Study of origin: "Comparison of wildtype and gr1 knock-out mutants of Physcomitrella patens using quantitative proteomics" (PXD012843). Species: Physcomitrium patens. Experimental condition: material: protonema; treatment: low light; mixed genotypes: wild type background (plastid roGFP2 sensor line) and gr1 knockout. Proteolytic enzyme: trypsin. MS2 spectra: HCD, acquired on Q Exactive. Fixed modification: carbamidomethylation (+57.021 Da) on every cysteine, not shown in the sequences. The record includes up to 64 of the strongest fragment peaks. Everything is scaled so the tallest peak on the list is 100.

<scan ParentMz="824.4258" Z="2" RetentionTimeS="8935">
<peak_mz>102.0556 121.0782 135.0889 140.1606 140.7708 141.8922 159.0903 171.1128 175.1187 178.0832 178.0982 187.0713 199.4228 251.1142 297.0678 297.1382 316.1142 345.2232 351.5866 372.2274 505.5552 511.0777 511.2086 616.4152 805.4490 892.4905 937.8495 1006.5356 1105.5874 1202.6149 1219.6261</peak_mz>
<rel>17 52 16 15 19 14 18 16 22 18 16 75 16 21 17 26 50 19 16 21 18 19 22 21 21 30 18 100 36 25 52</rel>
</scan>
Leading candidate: GEELNVNSAFIEGIR
Conf.: high, 99%
Also possible: none found
PTMs: none | Calculated mass: 1646.8264 Da | Precursor mass error: +6.5 ppm | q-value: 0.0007 | Source protein: Puromycin-sensitive aminopeptidase (LOC112277956, A0A2K1IBD5) | Location: 744-758 | Taxon: Physcomitrium patens | Observed mass: 1646.837 Da
Matched peaks: 175.1187 -> y1; 345.2232 -> y3; 805.4490 -> y7; 892.4905 -> y8; 1006.5356 -> y9; 1105.5874 -> y10; 1219.6261 -> y11; 187.0713 -> b2; 316.1142 -> b3; 1202.6149 -> y11-NH3; 171.1128 -> int(GI); 102.0556 -> immonium E